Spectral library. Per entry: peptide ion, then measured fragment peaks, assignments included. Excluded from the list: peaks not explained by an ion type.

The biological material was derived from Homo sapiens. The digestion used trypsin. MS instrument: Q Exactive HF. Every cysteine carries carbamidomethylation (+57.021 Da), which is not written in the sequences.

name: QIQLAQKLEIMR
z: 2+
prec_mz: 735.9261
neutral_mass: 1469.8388
peakList:
  727.412: 100.0  # precursor-NH3++
  988.550: 99.6  # y8
  214.154: 90.4  # a2
  726.919: 79.8  # precursor-H2O++
  1101.631: 77.3  # y9
  353.181: 68.3  # b3-NH3
  175.119: 64.3  # y1
  1229.688: 62.5  # y10
  917.514: 56.8  # y7
  789.461: 51.7  # y6
  242.149: 49.3  # b2
  661.368: 28.9  # y5
  101.071: 28.7  # a1
  370.204: 20.5  # b3
  671.903: 17.1  # y11++
  225.123: 16.9  # b2-NH3
  606.834: 16.4  # y10-NH3++
  224.137: 16.1  # b2-H2O
  615.357: 15.5  # y10++
  483.291: 12.8  # b4
  102.055: 12.6  # Imm-E
ID confidence: secure, 99%

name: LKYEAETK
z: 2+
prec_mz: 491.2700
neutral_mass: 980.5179
peakList:
  129.102: 100.0  # y1-H2O
  740.347: 32.8  # y6
  248.160: 17.6  # y2
  448.238: 9.0  # y4
  147.113: 8.7  # y1
  434.723: 8.3  # y7++
  130.086: 7.2  # y1-NH3
  577.282: 6.1  # y5
  868.436: 4.6  # y7
  242.185: 3.9  # b2
  230.150: 3.7  # y2-H2O
  426.211: 2.3  # y7-NH3++
  359.190: 2.1  # y3-H2O
  225.160: 2.0  # b2-NH3
  364.148: 1.9  # YEA internal
  136.075: 1.8  # Imm-Y
  493.191: 1.7  # YEAE internal
  377.206: 1.5  # y3
  722.333: 1.5  # y6-H2O
  302.137: 1.5  # AET internal
  102.055: 1.4  # Imm-E
ID confidence: probable, 90%

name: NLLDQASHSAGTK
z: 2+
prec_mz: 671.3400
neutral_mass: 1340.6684
peakList:
  200.139: 100.0  # a2
  1001.468: 51.0  # y10
  228.134: 48.8  # b2
  129.103: 32.1  # y1-H2O
  1114.546: 29.3  # y11
  341.218: 26.1  # b3
  110.072: 14.0  # Imm-H
  758.372: 13.6  # y8
  687.344: 12.7  # y7
  130.086: 12.0  # y1-NH3
  147.113: 9.1  # y1
  376.216: 8.1  # y4
ID confidence: secure, 99%

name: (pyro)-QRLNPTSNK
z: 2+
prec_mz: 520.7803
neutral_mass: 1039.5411
peakList:
  129.102: 100.0  # y1-H2O
  643.315: 33.3  # y6-NH3
  495.269: 32.9  # b4
  130.087: 28.6  # y1-NH3
  147.113: 23.5  # y1
  322.161: 13.3  # y6-NH3++
  894.448: 10.4  # b8
  693.366: 9.4  # b6
  780.402: 9.0  # b7
  348.185: 8.6  # y3
  244.127: 6.3  # y2-NH3
ID confidence: probable, 95%

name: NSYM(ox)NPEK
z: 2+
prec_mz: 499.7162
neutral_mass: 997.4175
peakList:
  129.102: 100.0  # y1-H2O
  147.113: 61.5  # y1
  373.206: 54.9  # y3
  174.087: 45.7  # a2
  634.290: 17.3  # y5
  797.349: 16.2  # y6
  136.075: 14.4  # Imm-Y
  130.087: 12.3  # y1-NH3
  202.082: 11.6  # b2
  487.253: 10.7  # y4
ID confidence: secure, 99%